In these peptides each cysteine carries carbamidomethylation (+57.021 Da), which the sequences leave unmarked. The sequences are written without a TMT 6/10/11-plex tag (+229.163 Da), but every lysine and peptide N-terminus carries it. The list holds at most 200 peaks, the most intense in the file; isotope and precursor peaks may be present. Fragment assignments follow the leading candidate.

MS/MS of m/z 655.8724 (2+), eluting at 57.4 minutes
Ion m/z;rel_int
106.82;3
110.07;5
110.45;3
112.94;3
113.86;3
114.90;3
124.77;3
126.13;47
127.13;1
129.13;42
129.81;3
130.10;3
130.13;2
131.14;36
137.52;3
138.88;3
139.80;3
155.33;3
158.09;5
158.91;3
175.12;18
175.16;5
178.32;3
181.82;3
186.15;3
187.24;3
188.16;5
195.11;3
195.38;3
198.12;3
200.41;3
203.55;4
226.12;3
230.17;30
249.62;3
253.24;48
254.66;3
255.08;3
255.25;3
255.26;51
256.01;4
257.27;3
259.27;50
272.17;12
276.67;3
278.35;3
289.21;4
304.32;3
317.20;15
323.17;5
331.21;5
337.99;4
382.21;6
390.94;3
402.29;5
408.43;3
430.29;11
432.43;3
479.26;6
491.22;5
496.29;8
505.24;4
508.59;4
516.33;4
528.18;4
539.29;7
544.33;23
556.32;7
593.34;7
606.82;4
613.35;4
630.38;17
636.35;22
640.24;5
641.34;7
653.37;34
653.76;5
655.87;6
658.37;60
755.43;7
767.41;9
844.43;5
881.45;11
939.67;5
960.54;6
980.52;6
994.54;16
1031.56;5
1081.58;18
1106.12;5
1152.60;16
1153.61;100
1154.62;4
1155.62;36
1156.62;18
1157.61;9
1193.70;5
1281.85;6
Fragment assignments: 126.13 [tag reporter], 127.13 [tag reporter], 129.13 [tag reporter], 130.13 [tag reporter], 131.14 [tag reporter], 158.09 [y1-NH3], 175.12 [y1], 230.17 [cleaved tag], 289.21 [a1], 317.20 [b1], 323.17 [int PPQ], 331.21 [y3], 382.21 [int PQGV], 402.29 [a2], 430.29 [b2], 479.26 [int PPQGV], 516.33 [a3], 539.29 [y5-NH3], 544.33 [b3], 556.32 [y5], 630.38 [a4], 636.35 [y6-NH3], 641.34 [b4-NH3], 653.37 [y6], 655.87 [precursor²⁺], 658.37 [b4], 755.43 [b5], 767.41 [y7], 881.45 [y8], 994.54 [y9]
Sequence: SLNNPPQGVR [0.99]
Calculated mass: 1309.7305 Da
Precursor mass error: -0.2 ppm
Bond coverage: 7 of 9
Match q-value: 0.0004
Measured neutral mass: 1309.730 Da

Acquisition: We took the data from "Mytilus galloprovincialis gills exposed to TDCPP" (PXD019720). The biological material was derived from Mytilus galloprovincialis. Recorded for this sample: run type: fraction series; material: gills; mixed conditions: control, solvent control (acetone) and TDCPP 10 µg/L at 7 and 28 days; extract: high pH reversed-phase peptide fraction; fraction: fraction 5. Digestion protease: trypsin. Instrument for these spectra: LTQ Orbitrap Elite.